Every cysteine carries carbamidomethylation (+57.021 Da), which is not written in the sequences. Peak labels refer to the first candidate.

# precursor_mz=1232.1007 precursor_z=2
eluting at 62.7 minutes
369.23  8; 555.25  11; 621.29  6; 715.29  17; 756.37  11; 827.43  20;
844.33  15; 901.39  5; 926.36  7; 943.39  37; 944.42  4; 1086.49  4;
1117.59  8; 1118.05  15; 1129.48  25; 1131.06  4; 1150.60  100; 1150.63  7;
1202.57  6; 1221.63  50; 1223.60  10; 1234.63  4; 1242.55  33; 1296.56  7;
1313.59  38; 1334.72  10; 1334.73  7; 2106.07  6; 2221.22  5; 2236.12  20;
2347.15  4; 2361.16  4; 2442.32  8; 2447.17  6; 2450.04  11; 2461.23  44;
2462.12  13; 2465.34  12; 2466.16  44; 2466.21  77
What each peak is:
- y6, 756.37
- y10, 1150.60
- y11 +A, 1221.63
- y12 +I, 1334.72
- y19++, 1118.05
- b5, 555.25
- b6 +C, 715.29
- b7 +E, 844.33
- b8 +V, 943.39
- b9 +W, 1129.48
- b10 +I, 1242.55
- b11 +A, 1313.59
- b8-NH3, 926.36
- b11-NH3, 1296.56
Top hit: NNPTQCEVWIAPPSLYLMMAK
How sure: highly likely, 90%
Other possibilities: none
Calculated mass: 2462.1796 Da; Bonds covered: 9 of 20; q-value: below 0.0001; Organism: Chryseobacterium nematophagum

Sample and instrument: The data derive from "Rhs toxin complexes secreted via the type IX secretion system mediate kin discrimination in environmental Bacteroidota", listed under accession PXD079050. Taxon: Chryseobacterium nematophagum. Sample conditions: material: culture supernatant (secreted proteins); time: overnight culture; extract: TCA precipitation. The protein sample was treated with trypsin for digestion. Instrument used: timsTOF HT.